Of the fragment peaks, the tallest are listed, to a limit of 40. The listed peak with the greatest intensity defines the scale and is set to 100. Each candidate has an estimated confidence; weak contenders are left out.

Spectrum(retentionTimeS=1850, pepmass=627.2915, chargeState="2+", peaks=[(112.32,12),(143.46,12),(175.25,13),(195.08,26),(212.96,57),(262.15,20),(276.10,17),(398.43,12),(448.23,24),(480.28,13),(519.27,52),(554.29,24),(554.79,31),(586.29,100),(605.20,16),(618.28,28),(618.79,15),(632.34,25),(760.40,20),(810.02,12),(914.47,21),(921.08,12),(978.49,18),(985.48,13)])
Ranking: {"QM(ox)AM(ox)QIAWSR": "confident"}
Formula: C52H84N16O16S2; Calculated monoisotopic mass: 1252.5693 Da; Cleavages seen: 6 of 9; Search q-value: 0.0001; Source protein: Plasminogen receptor with a C-terminal lysine (PLGRKT, F6Q722); Protein positions: 57-66; Measured neutral mass: 1252.568 Da; Order not fixed by the main ion series: Q1-M2, A3-M4, S9-R10
Annotated peaks: y4 = 519.27, precursor-18(2+) = 618.28, y5 = 632.34, y3 = 448.23, y6 = 760.40, y2 = 262.15, y8 = 978.49, b2 = 276.10, b5-17 = 605.20, precursor-17(2+) = 618.79

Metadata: The sample was sourced from Bos taurus. The sample: strain: German Holstein; material: kidney cortex and medulla; medium: total mixed ration, 15% crude protein. The digestion used trypsin. Analysis was carried out on Q Exactive HF.